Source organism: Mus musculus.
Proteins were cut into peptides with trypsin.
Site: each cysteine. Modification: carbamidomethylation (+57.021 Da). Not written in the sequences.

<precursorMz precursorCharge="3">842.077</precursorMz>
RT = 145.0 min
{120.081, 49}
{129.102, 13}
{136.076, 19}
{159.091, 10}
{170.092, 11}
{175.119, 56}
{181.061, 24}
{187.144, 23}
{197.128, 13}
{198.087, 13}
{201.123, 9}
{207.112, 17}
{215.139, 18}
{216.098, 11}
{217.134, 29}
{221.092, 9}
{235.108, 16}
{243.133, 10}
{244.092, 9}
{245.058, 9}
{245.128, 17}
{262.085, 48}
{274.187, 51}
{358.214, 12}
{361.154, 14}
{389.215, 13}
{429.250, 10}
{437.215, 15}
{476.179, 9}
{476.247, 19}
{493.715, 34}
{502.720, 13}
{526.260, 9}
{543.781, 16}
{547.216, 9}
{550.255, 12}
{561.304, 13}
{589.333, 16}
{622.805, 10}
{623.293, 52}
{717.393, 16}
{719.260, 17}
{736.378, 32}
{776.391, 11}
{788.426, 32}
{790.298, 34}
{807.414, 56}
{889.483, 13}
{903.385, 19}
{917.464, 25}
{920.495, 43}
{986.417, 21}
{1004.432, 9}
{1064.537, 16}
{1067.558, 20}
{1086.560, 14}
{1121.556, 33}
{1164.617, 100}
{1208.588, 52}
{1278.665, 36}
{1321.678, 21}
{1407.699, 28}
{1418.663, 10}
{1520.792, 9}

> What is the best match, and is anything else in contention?
NM[Oxidation]VDAGDAITIENPFLAIWFDR, probability 0.99

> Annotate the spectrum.
175.119 = y1 | 437.215 = y3 | 623.293 = y4 | 736.378 = y5 | 807.414 = y6 | 920.495 = y7 | 1067.558 = y8 | 1164.617 = y9 | 1278.665 = y10 | 1407.699 = y11 | 1520.792 = y12 | 262.085 = b2 | 361.154 = b3 | 476.179 = b4 | 547.216 = b5 | 719.260 = b7 | 790.298 = b8 | 903.385 = b9 | 1004.432 = b10 | 198.087 = b2-CH4SO | 245.058 = b2-NH3 | 986.417 = b10-H2O | 187.144 = int. IT-CO | 197.128 = int. IT-H2O | 215.139 = int. IT | 216.098 = int. EN-CO | 217.134 = int. PF-CO | 243.133 = int. IE | 244.092 = int. EN | 245.128 = int. PF | 358.214 = int. PFL | 429.250 = int. PFLA | 120.081 = imm(F) | 159.091 = imm(W)
Probable co-eluting peptide: YGVQLSQIQSVISGFEAQLSDVR (3+, m/z 842.11): 221.092 = b2 | 274.187 = y2 | 389.215 = y3 | 476.247 = y4 | 561.304 = b5 | 776.391 = b7 | 788.426 = y7 | 917.464 = y8 | 1064.537 = y9 | 1121.556 = y10 | 1208.588 = y11 | 1321.678 = y12